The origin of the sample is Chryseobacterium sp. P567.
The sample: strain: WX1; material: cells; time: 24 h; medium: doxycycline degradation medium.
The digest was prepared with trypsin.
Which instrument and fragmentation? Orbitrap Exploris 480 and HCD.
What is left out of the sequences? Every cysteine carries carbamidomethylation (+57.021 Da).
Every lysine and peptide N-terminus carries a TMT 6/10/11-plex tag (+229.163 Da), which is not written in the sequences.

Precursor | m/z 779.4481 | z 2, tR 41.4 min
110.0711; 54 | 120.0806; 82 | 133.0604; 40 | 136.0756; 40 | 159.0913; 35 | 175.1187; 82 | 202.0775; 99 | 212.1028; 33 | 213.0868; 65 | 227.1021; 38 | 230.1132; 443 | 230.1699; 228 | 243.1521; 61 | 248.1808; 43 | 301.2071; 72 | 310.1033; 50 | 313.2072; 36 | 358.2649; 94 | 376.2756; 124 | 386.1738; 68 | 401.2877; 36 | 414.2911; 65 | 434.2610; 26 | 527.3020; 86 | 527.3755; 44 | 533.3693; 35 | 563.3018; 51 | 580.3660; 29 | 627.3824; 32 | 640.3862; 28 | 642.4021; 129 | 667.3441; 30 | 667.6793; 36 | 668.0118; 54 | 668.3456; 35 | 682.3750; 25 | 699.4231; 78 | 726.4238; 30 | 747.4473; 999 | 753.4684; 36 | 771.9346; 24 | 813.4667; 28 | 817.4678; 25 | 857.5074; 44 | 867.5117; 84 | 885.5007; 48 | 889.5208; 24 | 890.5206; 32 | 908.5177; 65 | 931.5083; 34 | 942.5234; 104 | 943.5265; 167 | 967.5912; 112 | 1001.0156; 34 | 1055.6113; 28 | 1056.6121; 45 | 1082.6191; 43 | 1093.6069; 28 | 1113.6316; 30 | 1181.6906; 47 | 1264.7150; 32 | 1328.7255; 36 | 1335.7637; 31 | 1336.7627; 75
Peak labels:
175.1187 y1
230.1699 tag ion
401.2877 y3
527.3020 b3-CH4SO
563.3018 a3
627.3824 y5
640.3862 b4-CH4SO
747.4473 p-CH4SO++
753.4684 b5-CH4SO
817.4678 b5
867.5117 b6-CH4SO
931.5083 b6
967.5912 y8
1082.6191 y9
1093.6069 b8-CH4SO
1181.6906 y10
Possible peptides: {"M(ox)VDLLNPEILR": "90%"}
Modifications: oxidation on M1
Calculated monoisotopic mass: 1556.8799 Da
Explained intensity: 40%
Cleavages seen: 7 of 10
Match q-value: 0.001
Measured neutral mass: 1556.882 Da
Order taken from the database: P7-E8